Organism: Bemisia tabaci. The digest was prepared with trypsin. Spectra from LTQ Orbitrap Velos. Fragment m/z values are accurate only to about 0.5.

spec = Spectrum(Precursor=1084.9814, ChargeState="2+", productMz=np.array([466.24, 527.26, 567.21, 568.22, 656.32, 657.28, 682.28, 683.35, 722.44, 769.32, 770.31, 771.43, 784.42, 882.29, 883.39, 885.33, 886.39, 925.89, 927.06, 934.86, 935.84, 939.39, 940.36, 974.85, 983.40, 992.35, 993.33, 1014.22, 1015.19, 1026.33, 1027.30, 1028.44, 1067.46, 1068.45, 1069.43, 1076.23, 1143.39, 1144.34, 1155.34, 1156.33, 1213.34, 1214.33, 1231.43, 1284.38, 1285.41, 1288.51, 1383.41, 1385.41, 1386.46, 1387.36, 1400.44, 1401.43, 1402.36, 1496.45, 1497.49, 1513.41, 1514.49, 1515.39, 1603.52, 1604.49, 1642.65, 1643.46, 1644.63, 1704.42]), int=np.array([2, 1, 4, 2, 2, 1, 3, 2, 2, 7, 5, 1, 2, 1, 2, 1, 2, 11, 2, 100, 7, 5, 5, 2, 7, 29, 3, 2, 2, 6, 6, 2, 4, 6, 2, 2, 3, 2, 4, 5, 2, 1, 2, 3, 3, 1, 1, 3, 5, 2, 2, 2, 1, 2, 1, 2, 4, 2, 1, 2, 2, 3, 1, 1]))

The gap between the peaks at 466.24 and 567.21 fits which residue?
Difference 100.97, in line with threonine (T) (residue mass 101.05).

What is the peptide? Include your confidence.
SVDPGAEQTEESGLSDTGFSR
Confidence: very high
Next best: none

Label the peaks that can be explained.
466.24 → y4
567.21 → y5
682.28 → y6
769.32 → y7
784.42 → b8
925.89 → y18-18^2+ or y18-17^2+
934.86 → y18^2+
939.39 → y9
992.35 → y19^2+
1026.33 → y10
1143.39 → b11
1144.34 → b11 M+1
1155.34 → y11
1284.38 → y12
1285.41 → y12 M+1
1385.41 → y13
1513.41 → y14

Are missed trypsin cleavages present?
None present.